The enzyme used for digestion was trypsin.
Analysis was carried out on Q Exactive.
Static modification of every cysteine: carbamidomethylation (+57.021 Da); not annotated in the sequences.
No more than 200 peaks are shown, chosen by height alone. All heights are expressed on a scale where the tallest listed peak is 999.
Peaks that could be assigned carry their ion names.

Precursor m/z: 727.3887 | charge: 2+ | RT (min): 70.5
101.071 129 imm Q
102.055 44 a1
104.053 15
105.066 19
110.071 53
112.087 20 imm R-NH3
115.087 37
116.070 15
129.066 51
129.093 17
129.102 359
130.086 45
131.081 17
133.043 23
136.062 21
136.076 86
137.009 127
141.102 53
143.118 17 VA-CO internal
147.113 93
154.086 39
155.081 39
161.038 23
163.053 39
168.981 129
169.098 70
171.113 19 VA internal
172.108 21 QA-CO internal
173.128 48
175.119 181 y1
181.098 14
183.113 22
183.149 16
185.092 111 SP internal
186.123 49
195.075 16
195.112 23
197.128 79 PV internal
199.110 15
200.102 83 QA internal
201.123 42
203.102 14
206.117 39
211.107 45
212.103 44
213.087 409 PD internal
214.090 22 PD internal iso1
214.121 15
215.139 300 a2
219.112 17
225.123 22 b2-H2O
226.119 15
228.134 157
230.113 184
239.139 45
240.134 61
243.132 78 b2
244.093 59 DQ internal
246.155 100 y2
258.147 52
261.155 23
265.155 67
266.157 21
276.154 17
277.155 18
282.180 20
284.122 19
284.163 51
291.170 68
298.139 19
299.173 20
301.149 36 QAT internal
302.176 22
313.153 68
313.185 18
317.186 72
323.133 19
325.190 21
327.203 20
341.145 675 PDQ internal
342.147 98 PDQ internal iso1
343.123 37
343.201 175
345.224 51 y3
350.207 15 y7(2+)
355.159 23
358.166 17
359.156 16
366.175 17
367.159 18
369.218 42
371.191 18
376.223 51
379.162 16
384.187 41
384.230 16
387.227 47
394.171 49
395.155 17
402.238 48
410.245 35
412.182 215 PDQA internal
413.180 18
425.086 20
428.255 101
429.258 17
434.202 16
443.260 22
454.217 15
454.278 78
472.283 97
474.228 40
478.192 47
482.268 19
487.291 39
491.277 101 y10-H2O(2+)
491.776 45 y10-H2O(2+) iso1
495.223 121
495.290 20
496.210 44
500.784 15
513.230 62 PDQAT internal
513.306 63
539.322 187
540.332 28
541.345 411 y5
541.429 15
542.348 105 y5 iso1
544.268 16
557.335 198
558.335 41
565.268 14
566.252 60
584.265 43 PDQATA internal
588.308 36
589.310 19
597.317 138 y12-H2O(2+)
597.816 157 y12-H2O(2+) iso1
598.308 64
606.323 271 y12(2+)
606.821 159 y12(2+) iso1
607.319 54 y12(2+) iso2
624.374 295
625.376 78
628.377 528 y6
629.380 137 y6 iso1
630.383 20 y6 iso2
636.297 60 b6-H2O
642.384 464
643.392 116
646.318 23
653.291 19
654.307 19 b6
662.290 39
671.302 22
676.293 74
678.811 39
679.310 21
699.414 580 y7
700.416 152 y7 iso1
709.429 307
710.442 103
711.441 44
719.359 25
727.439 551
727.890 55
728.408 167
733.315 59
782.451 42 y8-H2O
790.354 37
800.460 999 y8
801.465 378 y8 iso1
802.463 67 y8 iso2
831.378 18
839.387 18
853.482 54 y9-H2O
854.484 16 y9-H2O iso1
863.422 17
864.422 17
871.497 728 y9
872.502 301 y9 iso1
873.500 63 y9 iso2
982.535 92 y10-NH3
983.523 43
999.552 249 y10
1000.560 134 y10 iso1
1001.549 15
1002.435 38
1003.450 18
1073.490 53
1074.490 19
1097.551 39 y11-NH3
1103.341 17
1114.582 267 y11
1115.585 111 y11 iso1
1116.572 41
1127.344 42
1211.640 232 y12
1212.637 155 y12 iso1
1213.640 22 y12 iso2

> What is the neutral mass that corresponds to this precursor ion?
It is 1452.763 Da, since (m/z − 1.00728) × 2 gives that value.

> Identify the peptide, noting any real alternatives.
ELPDQATASPVVAR
Assignment confidence: almost certain
Other candidates: none found

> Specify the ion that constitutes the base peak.
The identity of the m/z 800.460 peak is y8: the last 8 residues (TASPVVAR), charge 1+.